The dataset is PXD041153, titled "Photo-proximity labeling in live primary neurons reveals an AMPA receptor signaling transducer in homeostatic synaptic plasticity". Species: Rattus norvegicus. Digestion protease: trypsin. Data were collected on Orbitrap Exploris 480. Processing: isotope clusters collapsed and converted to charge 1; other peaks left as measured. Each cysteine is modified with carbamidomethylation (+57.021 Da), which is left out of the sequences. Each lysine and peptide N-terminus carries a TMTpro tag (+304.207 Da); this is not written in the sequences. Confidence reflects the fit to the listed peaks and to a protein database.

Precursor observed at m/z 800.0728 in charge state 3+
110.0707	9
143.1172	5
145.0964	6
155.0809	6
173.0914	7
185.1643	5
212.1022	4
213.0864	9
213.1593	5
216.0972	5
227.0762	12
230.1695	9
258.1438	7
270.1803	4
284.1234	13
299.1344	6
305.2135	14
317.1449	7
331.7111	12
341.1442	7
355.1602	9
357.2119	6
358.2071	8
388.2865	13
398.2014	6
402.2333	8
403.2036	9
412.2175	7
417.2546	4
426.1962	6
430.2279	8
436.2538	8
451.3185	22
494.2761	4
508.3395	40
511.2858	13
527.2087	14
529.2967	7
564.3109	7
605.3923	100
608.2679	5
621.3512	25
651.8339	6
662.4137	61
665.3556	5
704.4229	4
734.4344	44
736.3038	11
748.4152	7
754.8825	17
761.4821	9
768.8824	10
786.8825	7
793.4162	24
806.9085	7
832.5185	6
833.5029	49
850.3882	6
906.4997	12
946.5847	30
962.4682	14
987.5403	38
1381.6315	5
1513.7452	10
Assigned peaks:
| m/z | ion |
|---|---|
| 403.2036 | y3 +NNR |
| 736.3038 | y6 +SMD |
| 962.4682 | y8 +IL |
| 436.2538 | b1 +M |
| 564.3109 | b2 +Q |
| 665.3556 | b3 +T |
| 793.4162 | b4 +Q |
| 906.4997 | b5 +I |
| 305.2135 | intact tag |
Candidate sequences: {"MQTQISETNVILSMDNNR": 0.85}
Modified residues: only the fixed ones
Chemical formula: C92[13C]7H169N27[15N]2O35S2
Calculated mass: 2397.1953 Da
Share of listed intensity explained: 12%
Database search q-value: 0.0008
Species: Homo sapiens
Specificity: one end was not made by the enzyme